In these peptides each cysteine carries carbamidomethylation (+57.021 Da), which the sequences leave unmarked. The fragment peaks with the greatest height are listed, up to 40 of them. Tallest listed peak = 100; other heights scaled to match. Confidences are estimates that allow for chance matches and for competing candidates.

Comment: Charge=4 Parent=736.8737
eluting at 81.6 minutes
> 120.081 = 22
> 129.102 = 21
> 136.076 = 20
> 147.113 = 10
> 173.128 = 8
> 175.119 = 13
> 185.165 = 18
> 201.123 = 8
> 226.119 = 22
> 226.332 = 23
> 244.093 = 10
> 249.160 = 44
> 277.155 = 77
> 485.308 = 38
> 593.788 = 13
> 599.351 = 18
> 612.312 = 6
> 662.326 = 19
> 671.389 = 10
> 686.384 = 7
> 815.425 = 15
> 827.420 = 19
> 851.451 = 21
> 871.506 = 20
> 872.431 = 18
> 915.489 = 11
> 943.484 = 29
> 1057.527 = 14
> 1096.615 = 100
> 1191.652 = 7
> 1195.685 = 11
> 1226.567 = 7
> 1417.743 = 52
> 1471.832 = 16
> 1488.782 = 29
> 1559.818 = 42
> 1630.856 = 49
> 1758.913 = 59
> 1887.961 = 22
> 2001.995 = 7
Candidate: RLSLESEGANEGAAAAPELSALEEAFRR
Match confidence: 99%
Modifications: none | Formula: C124H202N38O45 | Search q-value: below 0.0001
Ions assigned:
y1+: 175.12
y10+: 1191.65
y12+: 1417.74
y13+: 1488.78
y14+: 1559.82
y15+: 1630.86
y16++: 851.45
y17+: 1758.91
y18+: 1887.96
y19+: 2002.00
b5+: 599.35
b6+: 686.38
b7+: 815.43
b9+: 943.48
b10+: 1057.53
b11++: 593.79
b12-NH3+: 1226.57
a9+: 915.49
LS-CO internal: 173.13
LS internal: 201.12
NE internal: 244.09
immonium F: 120.08
Another precursor seems to contribute: LYVPQSLWPQIK (2+, m/z 736.42): y1+ 147.11, b2+ 277.16, y4+ 485.31, y5+ 671.39, y7+ 871.51, y9+ 1096.62, y10+ 1195.69

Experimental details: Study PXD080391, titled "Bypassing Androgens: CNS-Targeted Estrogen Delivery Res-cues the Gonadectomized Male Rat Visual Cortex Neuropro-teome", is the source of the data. Sample from Rattus norvegicus. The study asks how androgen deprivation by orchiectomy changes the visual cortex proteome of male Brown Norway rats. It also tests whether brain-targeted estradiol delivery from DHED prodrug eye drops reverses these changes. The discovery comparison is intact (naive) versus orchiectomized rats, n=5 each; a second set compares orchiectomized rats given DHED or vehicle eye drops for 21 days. Recorded for this sample: strain: Brown Norway; material: visual cortex; treatment: orchiectomy. The peptides result from digestion with trypsin. Instrument of acquisition: Orbitrap Exploris 480.